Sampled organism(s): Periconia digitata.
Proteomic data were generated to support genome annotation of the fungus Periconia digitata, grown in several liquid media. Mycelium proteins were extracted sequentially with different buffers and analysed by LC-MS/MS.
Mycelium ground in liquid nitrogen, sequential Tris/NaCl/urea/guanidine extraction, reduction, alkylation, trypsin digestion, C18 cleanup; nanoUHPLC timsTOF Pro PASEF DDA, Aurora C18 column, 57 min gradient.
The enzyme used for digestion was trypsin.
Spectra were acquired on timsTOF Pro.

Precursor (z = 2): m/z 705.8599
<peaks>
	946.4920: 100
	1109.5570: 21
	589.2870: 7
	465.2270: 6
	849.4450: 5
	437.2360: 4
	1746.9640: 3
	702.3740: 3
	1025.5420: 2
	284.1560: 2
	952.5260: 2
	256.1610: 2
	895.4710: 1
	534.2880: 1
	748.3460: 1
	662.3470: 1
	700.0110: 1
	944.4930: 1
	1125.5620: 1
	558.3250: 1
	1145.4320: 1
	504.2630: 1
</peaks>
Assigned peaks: 284.1560 = b3-H2O | 437.2360 = a4 | 465.2270 = b4 | 589.2870 = y5 | 662.3470 = y11++ | 702.3740 = y6 | 849.4450 = y7 | 946.4920 = y8 | 1109.5570 = y9
Putative peptide: STLYPFIDGEIR
Conf.: 0.99
Not ruled out: none in contention
Elemental formula: C65H99N15O20
Calculated monoisotopic mass: 1409.7191 Da
Error: -9.8 ppm
Matched intensity: 88%
Bond coverage: 6 of 11
Source protein: Glycerol-3-phosphate dehydrogenase (PDIGIT_LOCUS11797, A0A9W4UMG5)
Observed mass: 1409.705 Da
Residues whose order the peaks leave open: T2-L3, D8-R12